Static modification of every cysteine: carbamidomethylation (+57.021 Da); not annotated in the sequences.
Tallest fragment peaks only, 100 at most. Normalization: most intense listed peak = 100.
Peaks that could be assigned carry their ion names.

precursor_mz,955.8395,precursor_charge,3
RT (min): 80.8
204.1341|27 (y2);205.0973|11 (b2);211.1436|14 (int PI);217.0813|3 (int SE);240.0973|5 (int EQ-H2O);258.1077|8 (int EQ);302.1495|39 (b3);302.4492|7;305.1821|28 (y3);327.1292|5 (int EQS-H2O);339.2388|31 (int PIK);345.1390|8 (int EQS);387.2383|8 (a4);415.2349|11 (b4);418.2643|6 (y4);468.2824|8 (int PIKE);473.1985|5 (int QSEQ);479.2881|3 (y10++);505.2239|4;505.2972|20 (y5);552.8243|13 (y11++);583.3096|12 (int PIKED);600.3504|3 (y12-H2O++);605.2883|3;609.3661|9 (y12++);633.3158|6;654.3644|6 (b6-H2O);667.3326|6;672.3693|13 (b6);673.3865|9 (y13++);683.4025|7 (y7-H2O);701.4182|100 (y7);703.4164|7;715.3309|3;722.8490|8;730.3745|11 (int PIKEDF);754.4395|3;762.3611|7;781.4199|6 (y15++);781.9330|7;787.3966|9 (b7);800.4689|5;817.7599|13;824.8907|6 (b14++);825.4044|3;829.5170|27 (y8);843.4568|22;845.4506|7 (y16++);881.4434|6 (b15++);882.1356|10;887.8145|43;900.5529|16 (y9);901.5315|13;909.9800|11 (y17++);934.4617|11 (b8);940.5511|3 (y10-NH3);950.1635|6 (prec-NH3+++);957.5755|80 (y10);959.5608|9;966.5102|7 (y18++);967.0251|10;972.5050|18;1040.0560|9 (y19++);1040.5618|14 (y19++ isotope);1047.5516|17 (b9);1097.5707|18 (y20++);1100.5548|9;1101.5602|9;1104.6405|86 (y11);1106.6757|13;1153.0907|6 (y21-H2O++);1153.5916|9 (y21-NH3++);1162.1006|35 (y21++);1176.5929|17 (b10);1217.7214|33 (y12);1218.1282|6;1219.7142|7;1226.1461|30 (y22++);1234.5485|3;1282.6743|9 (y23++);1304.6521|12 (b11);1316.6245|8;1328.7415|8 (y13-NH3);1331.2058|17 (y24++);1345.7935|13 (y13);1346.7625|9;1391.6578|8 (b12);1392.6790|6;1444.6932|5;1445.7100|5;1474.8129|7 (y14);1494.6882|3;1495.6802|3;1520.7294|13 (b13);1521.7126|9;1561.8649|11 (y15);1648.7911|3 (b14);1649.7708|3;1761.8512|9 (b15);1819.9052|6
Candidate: GFPIKEDFLEQSEQLFGAKPVSLTGK (99%)
Mods: none; Molecular formula: C132H205N31O40; Theoretical neutral mass: 2864.4960 Da; Precursor mass error: +0.2 ppm; Cleavages seen: 22 of 25; Order not fixed by the main ion series: G1-F2, P20-V21, G25-K26

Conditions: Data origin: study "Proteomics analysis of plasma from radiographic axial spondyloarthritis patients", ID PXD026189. Material from Homo sapiens was analysed. Sample details: material: depleted plasma; treatment: adalimumab; clinical group: axial spondyloarthritis, non-responder. Digestion of the proteins employed trypsin. Data acquired on Q Exactive HF.